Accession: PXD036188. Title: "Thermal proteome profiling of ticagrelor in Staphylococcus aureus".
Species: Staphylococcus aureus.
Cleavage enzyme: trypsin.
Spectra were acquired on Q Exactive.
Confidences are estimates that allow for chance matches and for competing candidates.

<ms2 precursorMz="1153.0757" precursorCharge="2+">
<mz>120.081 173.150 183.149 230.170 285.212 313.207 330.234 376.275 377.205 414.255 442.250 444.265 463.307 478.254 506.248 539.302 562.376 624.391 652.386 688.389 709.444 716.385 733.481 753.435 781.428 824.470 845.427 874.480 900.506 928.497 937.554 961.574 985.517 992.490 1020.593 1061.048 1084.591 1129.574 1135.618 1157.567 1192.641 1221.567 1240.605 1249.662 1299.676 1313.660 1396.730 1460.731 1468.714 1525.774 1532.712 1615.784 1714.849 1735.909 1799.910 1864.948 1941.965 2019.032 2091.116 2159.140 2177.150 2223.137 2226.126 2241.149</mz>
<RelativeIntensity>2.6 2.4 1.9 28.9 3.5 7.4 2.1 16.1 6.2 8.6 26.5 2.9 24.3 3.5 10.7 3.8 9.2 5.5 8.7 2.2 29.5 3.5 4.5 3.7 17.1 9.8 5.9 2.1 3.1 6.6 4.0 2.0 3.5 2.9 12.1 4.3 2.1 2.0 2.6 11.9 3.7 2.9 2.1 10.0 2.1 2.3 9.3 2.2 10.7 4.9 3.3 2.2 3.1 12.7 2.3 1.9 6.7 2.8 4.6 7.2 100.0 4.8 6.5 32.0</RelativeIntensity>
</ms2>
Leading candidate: [TMT6plex]-M[Oxidation]EPIEFGGDM[Oxidation]IDFVSK[TMT6plex] [99%]
Calculated monoisotopic mass: 2304.1424 Da
Matched intensity: 56%
Backbone bonds with an ion: 12 of 15
Protein match: Probable cysteine desulfurase (csd, P63518)
Species: Staphylococcus aureus
Annotated peaks: [(709.444, "y4"), (230.170, "tag ion"), (442.250, "b2-CH4SO"), (463.307, "y2"), (781.428, "b5-CH4SO"), (376.275, "y1"), (1735.909, "y14-CH4SO"), (1020.593, "y7-CH4SO"), (1157.567, "b9-CH4SO"), (506.248, "b2"), (1249.662, "y10-CH4SO"), (824.470, "y5"), (1396.730, "y11-CH4SO"), (562.376, "y3"), (652.386, "b4-CH4SO"), (928.497, "b6-CH4SO"), (377.205, "b1"), (845.427, "b5"), (1525.774, "y12-CH4SO"), (937.554, "y6"), (539.302, "b3-CH4SO"), (1192.641, "y9-CH4SO"), (716.385, "b4"), (985.517, "b7-CH4SO"), (478.254, "a2"), (1532.712, "b12-CH4SO"), (1221.567, "b9"), (992.490, "b6"), (120.081, "imm F"), (1135.618, "y8-CH4SO"), (1313.660, "y10"), (1799.910, "y14"), (1460.731, "y11"), (688.389, "a4"), (1084.591, "y7"), (1864.948, "y15-CH4SO")]